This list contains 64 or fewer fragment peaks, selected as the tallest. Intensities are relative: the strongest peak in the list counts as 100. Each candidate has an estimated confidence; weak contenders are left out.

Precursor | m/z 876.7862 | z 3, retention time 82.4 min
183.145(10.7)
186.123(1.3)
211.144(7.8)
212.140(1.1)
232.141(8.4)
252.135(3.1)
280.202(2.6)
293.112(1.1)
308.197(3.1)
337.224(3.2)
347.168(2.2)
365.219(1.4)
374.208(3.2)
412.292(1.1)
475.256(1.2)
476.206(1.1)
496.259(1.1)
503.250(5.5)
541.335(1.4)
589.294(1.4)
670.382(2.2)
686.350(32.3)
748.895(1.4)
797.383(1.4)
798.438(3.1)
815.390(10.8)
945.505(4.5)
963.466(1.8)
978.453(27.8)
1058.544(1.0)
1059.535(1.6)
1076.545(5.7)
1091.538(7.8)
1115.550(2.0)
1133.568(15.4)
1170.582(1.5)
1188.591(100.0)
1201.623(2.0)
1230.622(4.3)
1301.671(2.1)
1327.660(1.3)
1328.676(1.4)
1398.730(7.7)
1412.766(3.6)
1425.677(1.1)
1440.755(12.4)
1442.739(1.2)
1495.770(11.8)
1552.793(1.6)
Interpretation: LGKIEEQFMGPPIPLYEPLEDGR (prob. 0.99)
Formula: C120H186N28O36S
Backbone bonds with an ion: 18 of 22
Neutral mass: 2627.337 Da
Residues whose order the peaks leave open: L1-I4, G22-R23
Matched peaks: y2 = 232.141, y3 = 347.168, y4 = 476.206, y5 = 589.294, y6 = 686.350, y7 = 815.390, y8 = 978.453, y9 = 1091.538, y10 = 1188.591, y11 = 1301.671, y12 = 1398.730, y13 = 1495.770, y14 = 1552.793, b4 = 412.292, b5 = 541.335, b6 = 670.382, b7 = 798.438, b8 = 945.505, b9 = 1076.545, b10 = 1133.568, b11 = 1230.622, b13 = 1440.755, y7-H2O = 797.383, y10-H2O = 1170.582, b9-H2O = 1058.544, b10-H2O = 1115.550, a13 = 1412.766, int. GK = 186.123, int. PI = 211.144, int. GPP = 252.135, int. YE = 293.112, int. PPI = 308.197, int. GPPI = 365.219, int. PLY = 374.208, int. PLYE = 503.250

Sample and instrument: The sample analysed here came from Sordaria macrospora. The sample: strain: R19027 (wild type); genotype: wild type; genome: PRJNA391581; material: mycelium; time: 7 days; medium: BMM liquid medium; method: trypsin digestion, pH 8. The digestion used trypsin.